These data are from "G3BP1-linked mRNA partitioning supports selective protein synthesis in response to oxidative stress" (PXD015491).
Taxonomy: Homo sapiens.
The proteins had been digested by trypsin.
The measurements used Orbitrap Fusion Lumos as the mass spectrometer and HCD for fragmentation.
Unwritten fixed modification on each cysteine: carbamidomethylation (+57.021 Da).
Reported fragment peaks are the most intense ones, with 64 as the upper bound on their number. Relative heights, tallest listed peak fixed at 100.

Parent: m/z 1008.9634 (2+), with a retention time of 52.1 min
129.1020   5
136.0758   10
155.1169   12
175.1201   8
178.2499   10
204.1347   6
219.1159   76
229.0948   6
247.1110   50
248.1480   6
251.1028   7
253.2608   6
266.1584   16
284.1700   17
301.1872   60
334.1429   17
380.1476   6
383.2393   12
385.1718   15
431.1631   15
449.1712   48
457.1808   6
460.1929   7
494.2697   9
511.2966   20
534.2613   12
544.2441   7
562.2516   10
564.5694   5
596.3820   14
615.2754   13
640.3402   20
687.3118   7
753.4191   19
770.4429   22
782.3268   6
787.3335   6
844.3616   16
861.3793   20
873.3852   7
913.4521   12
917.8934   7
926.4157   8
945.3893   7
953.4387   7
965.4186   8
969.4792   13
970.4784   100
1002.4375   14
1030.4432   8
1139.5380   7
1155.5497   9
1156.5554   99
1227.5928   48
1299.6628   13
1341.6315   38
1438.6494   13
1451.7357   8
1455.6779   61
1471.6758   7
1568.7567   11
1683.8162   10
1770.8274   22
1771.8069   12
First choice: M(ox)VSDINNAWGCLEQVEK(+8) (confidence 0.99)
Formula: C78[13C]6H133N21[15N]2O30S2
Error: -2.5 ppm
Explained intensity: 71%
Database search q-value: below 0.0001
Protein's organism: Homo sapiens
Observed mass: 2015.912 Da
Residues whose order the peaks leave open: M1-V2, E16-K17
Peaks accounted for:
970.4784	y8+
1156.5554	y9+
219.1159	a2+
1455.6779	y12+
247.1110	b2+
449.1712	b4+
1227.5928	y10+
1341.6315	y11+
1770.8274	y15+
640.3402	y5+
511.2966	y4+
861.3793	b8+
753.4191	y6+
334.1429	b3+
284.1700	y2+
266.1584	y2-H2O+
844.3616	b8-NH3+
431.1631	b4-H2O+
385.1718	b4-CH4SO+
1438.6494	y12-NH3+
913.4521	y7+
383.2393	y3+
534.2613	a5+
1568.7567	y13+
562.2516	b5+
494.2697	y4-NH3+
1030.4432	b9-NH3+
953.4387	y8-NH3+
1139.5380	y9-NH3+
544.2441	b5-H2O+
229.0948	internal NN